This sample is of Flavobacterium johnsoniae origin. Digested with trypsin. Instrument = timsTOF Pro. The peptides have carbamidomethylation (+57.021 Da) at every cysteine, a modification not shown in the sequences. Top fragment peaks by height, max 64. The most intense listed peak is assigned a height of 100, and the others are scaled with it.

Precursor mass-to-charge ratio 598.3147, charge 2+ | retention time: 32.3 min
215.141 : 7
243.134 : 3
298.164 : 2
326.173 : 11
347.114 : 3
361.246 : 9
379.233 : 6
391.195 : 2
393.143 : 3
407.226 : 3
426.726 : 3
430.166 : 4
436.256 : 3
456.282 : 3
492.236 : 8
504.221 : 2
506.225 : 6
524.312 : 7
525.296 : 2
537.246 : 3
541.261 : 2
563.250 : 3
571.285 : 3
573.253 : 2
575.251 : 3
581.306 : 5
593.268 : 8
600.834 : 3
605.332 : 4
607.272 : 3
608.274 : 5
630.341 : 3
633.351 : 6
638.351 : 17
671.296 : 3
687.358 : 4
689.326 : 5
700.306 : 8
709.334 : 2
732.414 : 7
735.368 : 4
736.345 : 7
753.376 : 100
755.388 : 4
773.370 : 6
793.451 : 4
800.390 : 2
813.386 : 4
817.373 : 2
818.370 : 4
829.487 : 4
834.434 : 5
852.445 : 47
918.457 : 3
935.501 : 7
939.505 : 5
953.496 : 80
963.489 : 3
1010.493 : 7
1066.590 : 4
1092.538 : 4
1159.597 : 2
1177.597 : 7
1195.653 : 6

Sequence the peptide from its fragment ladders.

The 2+ precursor at m/z 598.3147 corresponds to a neutral mass of 1194.615 Da.

We read the y series from the C-terminus, starting from water plus a proton (19.018):
y ion 361.246: +342.228 = an unread stretch
y ion 524.312: +163.066 = Y
y ion 638.351: +114.039 = N
y ion 753.376: +115.025 = D
y ion 852.445: +99.069 = V
y ion 953.496: +101.051 = T
y ion 1066.590: +113.094 = L/I
The whole peptide (MH+) lies 129.03 above the last y ion, matching E

Together the steps give ELTVDNY[gap 342.228], with each open stretch written as its mass. Leu and Ile weigh the same, so both are written L.

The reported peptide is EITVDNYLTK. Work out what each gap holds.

- LTK: calculated 342.227, observed 342.228
The peptide's calculated mass is 1194.613 Da.

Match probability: 0.99
Ion assignments:
215.141	a2
243.134	b2
326.173	b3-H2O
361.246	y3
391.195	internal-NYL
393.143	internal-DNY
426.726	y7²⁺
506.225	internal-DNYL
524.312	y4
638.351	y5
735.368	y6-H2O
736.345	y6-NH3
753.376	y6
817.373	b7-H2O
834.434	y7-H2O
852.445	y7
953.496	y8
1066.590	y9